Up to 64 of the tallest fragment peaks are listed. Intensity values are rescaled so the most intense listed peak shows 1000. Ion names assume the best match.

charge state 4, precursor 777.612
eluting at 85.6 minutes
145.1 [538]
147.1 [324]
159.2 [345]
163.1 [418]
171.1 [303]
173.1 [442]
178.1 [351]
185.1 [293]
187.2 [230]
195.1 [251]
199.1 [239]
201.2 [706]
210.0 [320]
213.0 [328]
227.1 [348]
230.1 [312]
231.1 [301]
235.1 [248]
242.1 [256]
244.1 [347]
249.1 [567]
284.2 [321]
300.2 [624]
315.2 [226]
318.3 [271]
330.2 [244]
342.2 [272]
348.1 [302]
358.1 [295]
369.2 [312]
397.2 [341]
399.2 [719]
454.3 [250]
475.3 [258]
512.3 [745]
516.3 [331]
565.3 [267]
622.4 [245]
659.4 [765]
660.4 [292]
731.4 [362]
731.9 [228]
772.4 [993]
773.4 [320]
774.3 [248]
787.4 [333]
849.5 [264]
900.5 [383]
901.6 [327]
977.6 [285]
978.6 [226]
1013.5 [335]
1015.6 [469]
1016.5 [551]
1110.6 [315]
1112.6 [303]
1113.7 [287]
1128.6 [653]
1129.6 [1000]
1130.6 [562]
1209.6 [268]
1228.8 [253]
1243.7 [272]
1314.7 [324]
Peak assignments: 147.1 [y1 +K]; 342.2 [b3 +DPE]; 399.2 [b4 +G]; 512.3 [b5 +L]; 659.4 [b6 +F]; 330.2 [b6^2]; 772.4 [b7 +L]; 900.5 [b8 +Q]; 1015.6 [b9 +D]; 1129.6 [b10 +N]; 195.1 [b2-H2O]; 1112.6 [b10-NH3]; 185.1 [a2]; 660.4 [b6 M+1]; 773.4 [b7 M+1]; 1130.6 [b10 M+1]
First choice: DPEGLFLQDNIVAEFSVDENGH[Carbamidomethyl]M[Oxidation]SATAK
How sure: 20%
Runners-up: DPEGLFLQDNIVAE[Carbamidomethyl]FSVDENGHM[Oxidation]SATAK (confidence 5%); DPEGLFLQDNIVAEFSVDE[Carbamidomethyl]NGHM[Oxidation]SATAK (confidence 5%)
Positional isomers that this scan does not fully resolve.

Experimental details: Cleavage enzyme: trypsin. Spectra were acquired by HCD fragmentation. Fragment masses are of low resolution, good to about 0.5 m/z.